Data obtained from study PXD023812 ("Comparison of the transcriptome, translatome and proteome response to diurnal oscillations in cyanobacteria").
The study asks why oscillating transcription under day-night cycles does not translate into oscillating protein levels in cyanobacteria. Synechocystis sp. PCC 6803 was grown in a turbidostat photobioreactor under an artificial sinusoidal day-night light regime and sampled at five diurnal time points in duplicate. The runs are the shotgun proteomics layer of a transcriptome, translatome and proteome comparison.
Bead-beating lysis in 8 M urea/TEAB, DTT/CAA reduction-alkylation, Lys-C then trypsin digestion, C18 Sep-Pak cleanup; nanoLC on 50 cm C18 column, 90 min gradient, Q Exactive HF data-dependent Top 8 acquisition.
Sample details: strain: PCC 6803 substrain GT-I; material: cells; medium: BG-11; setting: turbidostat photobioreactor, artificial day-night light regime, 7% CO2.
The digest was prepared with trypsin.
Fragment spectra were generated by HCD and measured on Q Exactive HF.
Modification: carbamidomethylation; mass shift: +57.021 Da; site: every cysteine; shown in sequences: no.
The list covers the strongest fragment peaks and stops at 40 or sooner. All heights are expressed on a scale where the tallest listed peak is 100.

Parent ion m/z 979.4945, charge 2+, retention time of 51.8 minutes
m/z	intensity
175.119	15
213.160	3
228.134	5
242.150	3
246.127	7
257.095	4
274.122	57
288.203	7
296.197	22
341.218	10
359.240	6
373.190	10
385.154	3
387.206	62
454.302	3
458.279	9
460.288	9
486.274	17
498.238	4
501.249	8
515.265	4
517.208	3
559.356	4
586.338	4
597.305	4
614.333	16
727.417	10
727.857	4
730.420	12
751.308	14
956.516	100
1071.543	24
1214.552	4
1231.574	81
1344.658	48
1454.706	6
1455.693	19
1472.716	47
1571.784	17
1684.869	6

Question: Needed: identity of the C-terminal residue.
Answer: Arginine, symbol R.

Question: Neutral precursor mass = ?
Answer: Subtract 1.00728 from the m/z and multiply the result by 2: 1956.974 Da.

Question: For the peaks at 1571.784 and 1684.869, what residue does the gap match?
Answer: The distance between the peaks is 113.085, which fits the residue mass of leucine or isoleucine (L/I), 113.084.

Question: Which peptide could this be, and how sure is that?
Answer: LCLVQICDPEGNVTALR, almost certain, 99%

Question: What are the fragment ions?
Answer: y9 at 956.516 | y11 at 1231.574 | b3 at 387.206 | b2 at 274.122 | y12 at 1344.658 | y13 at 1472.716 | y10 at 1071.543 | y13-NH3 at 1455.693 | y14 at 1571.784 | b4 at 486.274 | b5 at 614.333 | y1 at 175.119 | y7 at 730.420 | int(LVQ) at 341.218 | b6 at 727.417 | int(CLV) at 373.190 | y4 at 460.288 | a4 at 458.279 | int(CLVQ) at 501.249 | y2 at 288.203 | a2 at 246.127 | y15 at 1684.869 | y13-H2O at 1454.706 | y3 at 359.240 | int(VQ) at 228.134 | y13-H2O++ at 727.857 | y11-NH3 at 1214.552 | y5 at 559.356 | b5-NH3 at 597.305 | a5 at 586.338 | int(LVQI) at 454.302 | int(QI) at 242.150 | int(QICD) at 517.208 | int(LV) at 213.160